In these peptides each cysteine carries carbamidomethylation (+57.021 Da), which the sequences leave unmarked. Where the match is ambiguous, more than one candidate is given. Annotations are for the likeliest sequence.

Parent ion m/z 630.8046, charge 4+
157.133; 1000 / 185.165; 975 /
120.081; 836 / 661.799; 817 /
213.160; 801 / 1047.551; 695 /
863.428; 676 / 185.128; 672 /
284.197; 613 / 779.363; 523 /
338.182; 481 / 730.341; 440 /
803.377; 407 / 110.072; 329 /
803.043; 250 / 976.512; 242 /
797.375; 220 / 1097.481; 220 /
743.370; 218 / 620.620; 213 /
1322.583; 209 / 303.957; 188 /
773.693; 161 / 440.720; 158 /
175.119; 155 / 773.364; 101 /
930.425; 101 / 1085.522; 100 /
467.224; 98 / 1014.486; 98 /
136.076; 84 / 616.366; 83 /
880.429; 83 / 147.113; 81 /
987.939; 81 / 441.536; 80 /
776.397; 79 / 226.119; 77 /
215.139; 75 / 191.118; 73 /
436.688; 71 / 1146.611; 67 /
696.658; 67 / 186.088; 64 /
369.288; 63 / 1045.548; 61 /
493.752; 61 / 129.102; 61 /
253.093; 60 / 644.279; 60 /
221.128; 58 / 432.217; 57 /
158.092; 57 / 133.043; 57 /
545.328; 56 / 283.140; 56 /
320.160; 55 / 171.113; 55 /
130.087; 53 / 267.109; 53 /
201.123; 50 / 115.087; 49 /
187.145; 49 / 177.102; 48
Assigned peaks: 175.12 -> y1, 338.18 -> y2, 467.22 -> y3, 743.37 -> y5, 880.43 -> y6, 440.72 -> y6++, 1097.48 -> y8, 1322.58 -> y10, 661.80 -> y10++, 441.54 -> y10+++, 797.38 -> y13++, 930.43 -> y15++, 620.62 -> y15+++, 987.94 -> y16++, 696.66 -> y17+++, 730.34 -> y18+++, 779.36 -> y19+++, 803.04 -> y20+++, 185.13 -> b2, 1085.52 -> b10, 158.09 -> y1-NH3, 157.13 -> a2, 171.11 -> int GL, 186.09 -> int QG, 187.15 -> int TL-CO, 215.14 -> int TL, 226.12 -> int PQ, 253.09 -> int DH, 267.11 -> int HE, 283.14 -> int PQG, 320.16 -> int AFT, 110.07 -> imm H, 120.08 -> imm F, 133.04 -> imm C(cam), 136.08 -> imm Y, 803.38 -> y20+++ 13C
Matches:
  LAFTLDHETGLPQGCHIYEYR	0.99
PTMs: only the fixed ones | Theoretical neutral mass: 2519.1903 Da | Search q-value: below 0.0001 | Protein match: DIS3-like exonuclease 2 (Dis3l2, Q8CI75) | Residues: 554-574

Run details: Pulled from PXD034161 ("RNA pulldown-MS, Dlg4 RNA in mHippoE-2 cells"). Sample species: Mus musculus. Conditions of this sample: strain: mHippoE-2; material: hippocampal cell line lysate; extract: RNA pulldown, streptavidin-agarose, biotin elution. The digest was prepared with trypsin. Source instrument: Q Exactive HF.